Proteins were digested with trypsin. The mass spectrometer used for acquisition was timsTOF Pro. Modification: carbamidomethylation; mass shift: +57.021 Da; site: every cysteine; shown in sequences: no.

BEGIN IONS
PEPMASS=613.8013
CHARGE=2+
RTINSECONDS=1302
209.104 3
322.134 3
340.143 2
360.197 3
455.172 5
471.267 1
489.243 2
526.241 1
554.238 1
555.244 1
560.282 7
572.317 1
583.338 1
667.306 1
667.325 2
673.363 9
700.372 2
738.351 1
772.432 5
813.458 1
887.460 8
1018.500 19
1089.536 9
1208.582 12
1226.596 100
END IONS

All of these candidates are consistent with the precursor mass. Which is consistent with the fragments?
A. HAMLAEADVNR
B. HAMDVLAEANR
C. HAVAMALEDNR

Answer: B
Matched b and y ions per candidate: 5 for A, 13 for B and 3 for C.

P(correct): 0.99
Ions assigned:
209.104: b2
322.134: b3-H2O
340.143: b3
360.197: y3
455.172: b4
489.243: y4
526.241: a5
554.238: b5
560.282: y5
667.325: b6
673.363: y6
772.432: y7
887.460: y8
1018.500: y9
1089.536: y10
1226.596: precursor